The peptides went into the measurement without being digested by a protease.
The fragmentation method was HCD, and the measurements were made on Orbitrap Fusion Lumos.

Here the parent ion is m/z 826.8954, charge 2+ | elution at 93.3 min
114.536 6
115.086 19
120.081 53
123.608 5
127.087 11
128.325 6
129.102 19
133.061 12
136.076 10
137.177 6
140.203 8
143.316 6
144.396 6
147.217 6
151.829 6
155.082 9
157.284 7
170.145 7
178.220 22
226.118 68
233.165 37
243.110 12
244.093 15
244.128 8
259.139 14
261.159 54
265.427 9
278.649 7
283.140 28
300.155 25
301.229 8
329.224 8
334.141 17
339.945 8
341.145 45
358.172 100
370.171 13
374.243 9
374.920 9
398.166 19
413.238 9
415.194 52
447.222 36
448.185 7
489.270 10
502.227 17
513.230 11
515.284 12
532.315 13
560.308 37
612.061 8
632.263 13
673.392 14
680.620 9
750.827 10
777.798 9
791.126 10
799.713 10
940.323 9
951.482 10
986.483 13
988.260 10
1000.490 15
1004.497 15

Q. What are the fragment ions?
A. 133.06 is y1 | 358.17 is y3 | 415.19 is y4 | 502.23 is y5 | 261.16 is b2 | 374.24 is b3 | 489.27 is b4 | 560.31 is b5 | 673.39 is b6 | 1004.50 is b9 | 243.11 is y2-H2O | 244.09 is y2-NH3 | 341.15 is y3-NH3 | 398.17 is y4-NH3 | 632.26 is y6-NH3 | 986.48 is b9-H2O | 233.17 is a2 | 532.32 is a5 | 127.09 is internal GP-CO | 155.08 is internal GP | 226.12 is internal PQ | 283.14 is internal GPQ | 300.16 is internal LDA | 370.17 is internal SGPQ | 413.24 is internal LLDA | 120.08 is immonium F

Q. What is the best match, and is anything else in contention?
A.
#1 FLLDALSEDFSGPQN - 99%